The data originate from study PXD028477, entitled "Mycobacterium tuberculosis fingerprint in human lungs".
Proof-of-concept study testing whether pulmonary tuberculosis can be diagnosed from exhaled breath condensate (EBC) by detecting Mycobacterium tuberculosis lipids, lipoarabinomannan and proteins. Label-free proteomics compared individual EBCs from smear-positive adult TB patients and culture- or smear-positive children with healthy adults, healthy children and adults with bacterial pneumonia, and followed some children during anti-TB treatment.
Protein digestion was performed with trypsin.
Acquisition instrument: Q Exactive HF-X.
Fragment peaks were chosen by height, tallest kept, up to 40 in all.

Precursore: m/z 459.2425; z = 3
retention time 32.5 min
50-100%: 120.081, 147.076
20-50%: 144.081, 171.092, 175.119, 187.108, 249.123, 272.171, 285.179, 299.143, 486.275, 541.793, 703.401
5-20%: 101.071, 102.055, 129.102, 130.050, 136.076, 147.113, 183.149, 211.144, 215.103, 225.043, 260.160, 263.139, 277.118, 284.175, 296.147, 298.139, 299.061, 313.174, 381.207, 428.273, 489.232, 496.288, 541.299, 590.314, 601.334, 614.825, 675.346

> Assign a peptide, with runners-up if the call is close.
{"FEQPIFADRPR": 0.99}

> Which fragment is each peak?
imm. Q	101.071
imm. E	102.055
imm. F	120.081
y1	175.119
a2	249.123
y2	272.171
b2	277.118
y6^2	381.207
y3	428.273
y8^2	486.275
y9-H2O^2	541.299
y9-NH3^2	541.793
y10^2	614.825